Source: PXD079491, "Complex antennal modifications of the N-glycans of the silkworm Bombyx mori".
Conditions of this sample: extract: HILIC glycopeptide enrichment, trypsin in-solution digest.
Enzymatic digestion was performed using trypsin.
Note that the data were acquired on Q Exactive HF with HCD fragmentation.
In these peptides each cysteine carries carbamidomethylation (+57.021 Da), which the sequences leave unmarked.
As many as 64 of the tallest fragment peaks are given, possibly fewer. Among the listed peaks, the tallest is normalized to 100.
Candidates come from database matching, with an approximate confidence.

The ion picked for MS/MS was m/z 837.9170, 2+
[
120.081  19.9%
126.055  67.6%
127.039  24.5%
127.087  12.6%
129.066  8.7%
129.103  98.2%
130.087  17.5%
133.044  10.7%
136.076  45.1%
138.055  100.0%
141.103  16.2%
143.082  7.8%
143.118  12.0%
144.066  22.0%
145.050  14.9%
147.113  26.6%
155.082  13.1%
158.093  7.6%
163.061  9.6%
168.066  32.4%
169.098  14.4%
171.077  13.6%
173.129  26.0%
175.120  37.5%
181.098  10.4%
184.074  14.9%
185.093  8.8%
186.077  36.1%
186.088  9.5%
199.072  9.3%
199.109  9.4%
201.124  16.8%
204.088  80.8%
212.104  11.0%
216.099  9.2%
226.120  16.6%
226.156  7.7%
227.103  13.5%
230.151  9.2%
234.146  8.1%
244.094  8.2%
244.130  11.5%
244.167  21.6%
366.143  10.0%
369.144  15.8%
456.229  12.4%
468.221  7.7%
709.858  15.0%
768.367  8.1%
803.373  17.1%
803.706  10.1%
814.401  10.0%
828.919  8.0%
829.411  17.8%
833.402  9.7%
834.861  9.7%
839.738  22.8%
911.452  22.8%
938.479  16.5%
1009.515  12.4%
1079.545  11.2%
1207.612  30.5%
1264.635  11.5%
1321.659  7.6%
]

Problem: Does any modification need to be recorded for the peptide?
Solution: No.

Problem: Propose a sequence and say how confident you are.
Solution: AAGGPGGPTAVANAYSTGR (almost certain)

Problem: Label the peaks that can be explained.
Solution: 136.076 is Imm-Y; 143.082 is b2; 158.093 is y1-17; 175.120 is y1; 468.221 is b7; 709.858 is y15(2+); 768.367 is y7; 828.919 is prec-18(2+); 829.411 is prec-17(2+); 938.479 is y9; 1009.515 is y10; 1207.612 is y12; 1264.635 is y13; 1321.659 is y14